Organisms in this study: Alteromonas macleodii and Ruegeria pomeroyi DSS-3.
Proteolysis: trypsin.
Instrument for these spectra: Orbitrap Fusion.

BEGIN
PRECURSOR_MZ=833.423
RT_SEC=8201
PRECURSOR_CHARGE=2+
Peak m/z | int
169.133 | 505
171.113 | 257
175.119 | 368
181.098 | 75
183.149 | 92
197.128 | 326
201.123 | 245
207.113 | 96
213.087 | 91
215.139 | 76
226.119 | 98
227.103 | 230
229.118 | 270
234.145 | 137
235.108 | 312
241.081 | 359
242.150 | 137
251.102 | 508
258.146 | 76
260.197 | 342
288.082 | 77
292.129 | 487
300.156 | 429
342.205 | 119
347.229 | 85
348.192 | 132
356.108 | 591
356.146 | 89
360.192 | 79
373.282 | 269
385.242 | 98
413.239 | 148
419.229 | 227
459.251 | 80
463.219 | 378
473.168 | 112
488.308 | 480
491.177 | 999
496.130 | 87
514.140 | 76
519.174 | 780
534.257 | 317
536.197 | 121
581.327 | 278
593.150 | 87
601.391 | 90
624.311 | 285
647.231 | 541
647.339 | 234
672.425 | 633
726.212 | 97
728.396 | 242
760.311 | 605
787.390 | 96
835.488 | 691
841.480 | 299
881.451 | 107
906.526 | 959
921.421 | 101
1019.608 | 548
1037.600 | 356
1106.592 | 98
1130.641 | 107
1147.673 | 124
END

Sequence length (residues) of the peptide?
A total of 14 residues.

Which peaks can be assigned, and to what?
491.177 [a4], 906.526 [y8], 519.174 [b4], 835.488 [y7], 672.425 [y6], 760.311 [b6], 356.108 [b3], 1019.608 [y9], 647.231 [b5], 292.129 [internal-YQ], 488.308 [y4], 300.156 [internal-AID], 463.219 [internal-YAID], 241.081 [b2], 260.197 [y2], 235.108 [internal-AY], 229.118 [internal-ID], 373.282 [y3], 201.123 [internal-ID-CO], 419.229 [internal-LAYA], 413.239 [internal-AIDI], 242.150 [internal-QL], 348.192 [internal-LAY], 1147.673 [y10], 536.197 [internal-EDYQ], 342.205 [internal-IDI], 1130.641 [y10-NH3], 207.113 [internal-AY-CO], 213.087 [a2], 601.391 [y5]

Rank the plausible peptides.
(pyro)-QEDYQLAYAIDILK (firm)